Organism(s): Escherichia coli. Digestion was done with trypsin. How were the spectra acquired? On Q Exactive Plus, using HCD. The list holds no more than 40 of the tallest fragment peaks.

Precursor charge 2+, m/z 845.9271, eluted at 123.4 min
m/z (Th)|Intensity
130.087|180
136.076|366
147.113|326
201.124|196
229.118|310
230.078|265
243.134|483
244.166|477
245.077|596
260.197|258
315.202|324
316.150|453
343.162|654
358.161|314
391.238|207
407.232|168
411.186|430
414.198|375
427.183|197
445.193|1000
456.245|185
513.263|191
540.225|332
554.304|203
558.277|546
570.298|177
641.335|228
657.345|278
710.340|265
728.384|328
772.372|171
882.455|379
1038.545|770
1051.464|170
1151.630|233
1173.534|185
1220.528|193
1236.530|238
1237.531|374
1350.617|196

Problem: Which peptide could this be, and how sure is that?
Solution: (-17.03)-QALDELGVC(+57.02)FLFAPK
Match confidence: 99%
Not ruled out: nothing close

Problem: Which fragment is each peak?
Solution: 1038.545 y9 | 244.166 y2 | 411.186 b4 | 882.455 y7 | 540.225 b5 | 147.113 y1 | 315.202 y3 | 358.161 internal LDE | 710.340 b7 | 1151.630 y10 | 130.087 y1-17

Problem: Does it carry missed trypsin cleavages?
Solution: Missed cleavages: none.

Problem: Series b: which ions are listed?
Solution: b4, b5 and b7.

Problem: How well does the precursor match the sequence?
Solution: Taking 845.9291 as the calculated m/z, the error equals -2.4 ppm.